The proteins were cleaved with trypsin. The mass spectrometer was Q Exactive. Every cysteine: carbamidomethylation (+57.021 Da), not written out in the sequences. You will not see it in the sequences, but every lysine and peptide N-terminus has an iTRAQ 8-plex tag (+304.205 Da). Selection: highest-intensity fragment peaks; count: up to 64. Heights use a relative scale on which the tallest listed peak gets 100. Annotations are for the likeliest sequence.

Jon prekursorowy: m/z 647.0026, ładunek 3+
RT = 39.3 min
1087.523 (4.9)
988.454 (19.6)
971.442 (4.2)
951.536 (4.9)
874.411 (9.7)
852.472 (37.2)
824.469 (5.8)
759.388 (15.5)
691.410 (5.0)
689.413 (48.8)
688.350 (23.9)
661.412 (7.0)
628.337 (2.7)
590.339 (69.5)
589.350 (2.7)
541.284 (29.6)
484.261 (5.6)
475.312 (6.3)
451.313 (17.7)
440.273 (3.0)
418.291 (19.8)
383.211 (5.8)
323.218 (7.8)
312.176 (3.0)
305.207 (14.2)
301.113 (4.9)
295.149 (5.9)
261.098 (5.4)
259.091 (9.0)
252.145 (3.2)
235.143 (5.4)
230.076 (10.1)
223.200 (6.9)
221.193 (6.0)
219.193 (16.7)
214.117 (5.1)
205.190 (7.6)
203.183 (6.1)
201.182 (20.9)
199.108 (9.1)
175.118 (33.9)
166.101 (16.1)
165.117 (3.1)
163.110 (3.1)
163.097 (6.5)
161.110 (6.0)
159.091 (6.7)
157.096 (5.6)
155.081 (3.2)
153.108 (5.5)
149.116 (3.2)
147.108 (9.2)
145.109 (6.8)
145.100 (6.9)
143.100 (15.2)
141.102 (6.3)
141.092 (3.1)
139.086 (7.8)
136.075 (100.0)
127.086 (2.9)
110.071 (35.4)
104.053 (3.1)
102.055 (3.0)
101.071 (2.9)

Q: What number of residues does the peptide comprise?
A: The peptide is 15 residues long.

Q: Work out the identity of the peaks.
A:
y1 +R	175.118
y2 +H	312.176
y3 +A	383.211
y4 +T	484.261
y5 +G	541.284
y6 +F	688.350
y7 +A	759.388
y8 +D	874.411
y9 +N	988.454
y10 +V	1087.523
b1 +L	418.291
b2 +G	475.312
b3 +D	590.339
b4 +V	689.413
b5 +Y	852.472
b6 +V	951.536
y2-NH3	295.149
y9-NH3	971.442
a4	661.412
int. VN	214.117
int. ND	230.076
int. NDA	301.113
imm. H	110.071
imm. Y	136.075

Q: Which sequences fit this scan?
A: LGDVYVNDAFGTAHR (high, 99%)

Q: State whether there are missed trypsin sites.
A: It has none.

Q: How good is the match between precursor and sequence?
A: m/z calculated: 647.0040. Resulting error: -2.2 ppm.

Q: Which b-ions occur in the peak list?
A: b1, b2, b3, b4, b5 and b6.